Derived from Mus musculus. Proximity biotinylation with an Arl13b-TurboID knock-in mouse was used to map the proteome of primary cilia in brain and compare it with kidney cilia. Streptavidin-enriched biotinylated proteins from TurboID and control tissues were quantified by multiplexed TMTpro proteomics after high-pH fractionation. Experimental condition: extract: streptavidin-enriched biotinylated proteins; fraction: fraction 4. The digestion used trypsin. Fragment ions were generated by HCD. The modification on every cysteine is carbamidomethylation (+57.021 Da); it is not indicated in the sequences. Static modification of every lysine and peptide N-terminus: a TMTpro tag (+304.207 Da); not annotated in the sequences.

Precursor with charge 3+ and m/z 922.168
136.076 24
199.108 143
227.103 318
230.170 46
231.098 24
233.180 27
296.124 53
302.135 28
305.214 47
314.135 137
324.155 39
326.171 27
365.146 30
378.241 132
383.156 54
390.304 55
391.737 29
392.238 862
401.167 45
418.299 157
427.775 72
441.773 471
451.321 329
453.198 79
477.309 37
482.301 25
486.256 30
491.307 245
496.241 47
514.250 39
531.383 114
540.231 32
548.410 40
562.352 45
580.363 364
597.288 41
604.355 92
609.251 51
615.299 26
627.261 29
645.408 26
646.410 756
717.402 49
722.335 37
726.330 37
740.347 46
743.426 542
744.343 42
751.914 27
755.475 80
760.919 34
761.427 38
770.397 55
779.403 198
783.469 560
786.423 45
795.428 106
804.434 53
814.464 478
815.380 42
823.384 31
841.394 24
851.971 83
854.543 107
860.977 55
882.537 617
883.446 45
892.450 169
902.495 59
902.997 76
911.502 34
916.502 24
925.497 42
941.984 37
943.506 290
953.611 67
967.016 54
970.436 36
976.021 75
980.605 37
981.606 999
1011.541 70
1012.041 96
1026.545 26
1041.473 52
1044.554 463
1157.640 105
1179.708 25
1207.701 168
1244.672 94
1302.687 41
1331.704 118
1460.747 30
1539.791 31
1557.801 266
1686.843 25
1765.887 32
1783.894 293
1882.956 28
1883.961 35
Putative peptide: IIDHVVPEPESSLTEAYEK (firm, 99%)
Mods: only the fixed ones | Monoisotopic mass: 2763.4828 Da | Cleavages seen: 18 of 18 | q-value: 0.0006 | Source protein: Dihydropyrimidinase-related protein 3 (Dpysl3, Q62188) | Residues: 104-122 | Species: Mus musculus | Observed mass: 2763.482 Da | Termini: one end was not made by the enzyme | Order not fixed by the main ion series: none
Annotated peaks:
- 136.076: imm Y
- 199.108: int(PE-CO)
- 227.103: int(PE)
- 231.098: int(TE)
- 296.124: int(PES-H2O)
- 302.135: int(TEA)
- 305.214: cleaved tag
- 314.135: int(PES)
- 324.155: int(PEP)
- 326.171: int(VPE)
- 390.304: a1
- 392.238: b4 2+
- 401.167: int(PESS)
- 418.299: b1
- 441.773: b5 2+
- 451.321: y1
- 453.198: int(PEPE)
- 482.301: b6-H2O 2+
- 491.307: b6 2+
- 514.250: int(PESSL)
- 531.383: b2
- 540.231: int(PEPES)
- 562.352: y2-H2O
- 580.363: y2
- 604.355: b8 2+
- 615.299: int(PESSLT)
- 627.261: int(PEPESS)
- 646.410: b3
- 717.402: b10 2+
- 743.426: y3
- 751.914: b11-H2O 2+
- 755.475: a4
- 760.919: b11 2+
- 761.427: b11 2+ 13C
- 770.397: y11-H2O 2+
- 779.403: y11 2+
- 783.469: b4
- 795.428: b12-H2O 2+
- 804.434: b12 2+
- 814.464: y4
- 851.971: b13-H2O 2+
- 854.543: a5
- 860.977: b13 2+
- 882.537: b5
- 883.446: y13-H2O 2+
- 892.450: y13 2+
- 902.495: b14-H2O 2+
- 902.997: b14-H2O 2+ 13C
- 911.502: b14 2+
- 916.502: prec-NH3 3+
- 925.497: y5-H2O
- 941.984: y14 2+
- 943.506: y5
- 953.611: a6
- 967.016: b15-H2O 2+
- 976.021: b15 2+
- 981.606: b6
- 1011.541: b16 2+
- 1012.041: b16 2+ 13C
- 1026.545: y6-H2O
- 1044.554: y6
- 1157.640: y7
- 1179.708: a8
- 1207.701: b8
- 1244.672: y8
- 1331.704: y9
- 1460.747: y10
- 1539.791: y11-H2O
- 1557.801: y11
- 1686.843: y12
- 1765.887: y13-H2O
- 1783.894: y13
- 1882.956: y14
- 1883.961: y14 13C